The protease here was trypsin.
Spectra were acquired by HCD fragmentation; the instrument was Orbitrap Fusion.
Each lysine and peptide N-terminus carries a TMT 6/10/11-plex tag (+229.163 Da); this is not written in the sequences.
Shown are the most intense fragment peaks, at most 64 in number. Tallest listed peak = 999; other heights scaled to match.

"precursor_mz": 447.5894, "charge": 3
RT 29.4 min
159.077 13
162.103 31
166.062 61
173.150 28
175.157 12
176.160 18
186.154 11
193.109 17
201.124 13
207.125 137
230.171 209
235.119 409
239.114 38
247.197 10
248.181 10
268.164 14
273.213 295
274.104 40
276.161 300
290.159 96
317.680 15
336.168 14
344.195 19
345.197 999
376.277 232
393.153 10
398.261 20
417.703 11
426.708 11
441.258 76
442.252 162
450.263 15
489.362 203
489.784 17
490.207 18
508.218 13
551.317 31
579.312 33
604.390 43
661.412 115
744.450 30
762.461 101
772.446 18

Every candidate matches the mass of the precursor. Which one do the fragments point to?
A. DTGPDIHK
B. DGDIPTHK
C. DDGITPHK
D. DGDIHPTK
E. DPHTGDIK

Option E, DPHTGDIK. Matched fragment ions of the b and y series: 2 for A, 2 for B, 2 for C, 2 for D and 11 for E.

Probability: 99%
Peak identities:
376.28  y1
489.36  y2
604.39  y3
661.41  y4
762.46  y5
450.26  y6++
345.20  b1
442.25  b2
579.31  b3
290.16  b3++
426.71  b6++
744.45  y5-H2O
441.26  y6-H2O++
489.78  y7-H2O++
417.70  b6-H2O++
551.32  a3
159.08  internal TG
207.13  internal PH-CO
235.12  internal PH
239.11  internal HT
274.10  internal TGD
336.17  internal PHT
508.22  internal PHTGD
230.17  cleaved tag